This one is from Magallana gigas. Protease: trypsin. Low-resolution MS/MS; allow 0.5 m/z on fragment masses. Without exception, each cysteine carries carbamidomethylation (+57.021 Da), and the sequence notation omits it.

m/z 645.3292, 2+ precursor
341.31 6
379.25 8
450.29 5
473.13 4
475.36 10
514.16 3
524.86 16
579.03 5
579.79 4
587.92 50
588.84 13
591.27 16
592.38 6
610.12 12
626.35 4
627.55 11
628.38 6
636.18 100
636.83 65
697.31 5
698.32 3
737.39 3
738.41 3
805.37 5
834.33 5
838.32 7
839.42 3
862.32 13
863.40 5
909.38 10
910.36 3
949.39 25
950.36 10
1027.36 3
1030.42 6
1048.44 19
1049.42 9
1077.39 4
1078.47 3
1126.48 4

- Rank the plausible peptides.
  1. QLVSGGCDNLVK, 99%

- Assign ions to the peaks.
    636.18 parent-H2O²⁺
  949.39 y9
  1048.44 y10
  524.86 y10²⁺
  862.32 y8
  950.36 y9 13C
  475.36 y9²⁺
  1049.42 y10 13C
  1030.42 y10-H2O
  805.37 y7
  863.40 y8 13C
  1126.48 b11-NH3
  473.13 y4
  1027.36 b10-NH3